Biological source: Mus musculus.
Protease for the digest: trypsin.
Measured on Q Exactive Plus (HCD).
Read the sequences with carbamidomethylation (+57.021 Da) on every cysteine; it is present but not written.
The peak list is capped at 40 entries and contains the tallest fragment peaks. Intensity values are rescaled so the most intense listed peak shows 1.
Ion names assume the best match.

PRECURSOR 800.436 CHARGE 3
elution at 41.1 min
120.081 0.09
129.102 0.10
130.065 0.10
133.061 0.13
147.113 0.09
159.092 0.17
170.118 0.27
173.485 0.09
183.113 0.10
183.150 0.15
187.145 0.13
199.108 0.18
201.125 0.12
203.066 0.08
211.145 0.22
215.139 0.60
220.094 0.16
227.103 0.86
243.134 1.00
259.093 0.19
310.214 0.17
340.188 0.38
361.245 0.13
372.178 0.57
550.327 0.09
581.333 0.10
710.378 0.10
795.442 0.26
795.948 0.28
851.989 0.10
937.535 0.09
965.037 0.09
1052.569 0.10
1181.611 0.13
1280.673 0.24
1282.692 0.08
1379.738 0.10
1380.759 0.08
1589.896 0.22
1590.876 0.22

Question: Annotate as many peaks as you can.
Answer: 147.113: y1 +K, 361.245: y2 +K(hib), 581.333: y4 +GY, 710.378: y5 +E, 937.535: y7 +KV, 1052.569: y8 +D, 1181.611: y9 +E, 1280.673: y10 +V, 1379.738: y11 +V, 1589.896: y13 +PL, 795.442: y13²⁺, 851.989: y14²⁺ +L, 965.037: y16²⁺ +PE, 243.134: b2 +IE, 372.178: b3 +E, 1590.876: b14, 795.948: b14²⁺, 129.102: y1-H2O, 215.139: a2, 183.150: int(LP-CO), 199.108: int(PE-CO), 211.145: int(LP), 227.103: int(PE), 259.093: int(EE), 310.214: int(PLV), 340.188: int(PEL), 550.327: int(PELPL)

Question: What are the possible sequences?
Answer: IEEVPELPLVVEDKVEGYK(hib)K (prob. 90%)

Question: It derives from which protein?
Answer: Large ribosomal subunit protein uL4 (Rpl4, Q9D8E6), residues 144 to 163.

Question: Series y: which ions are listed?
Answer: y1, y2, y4, y5, y7, y8, y9, y10, y11, y13, y14 and y16.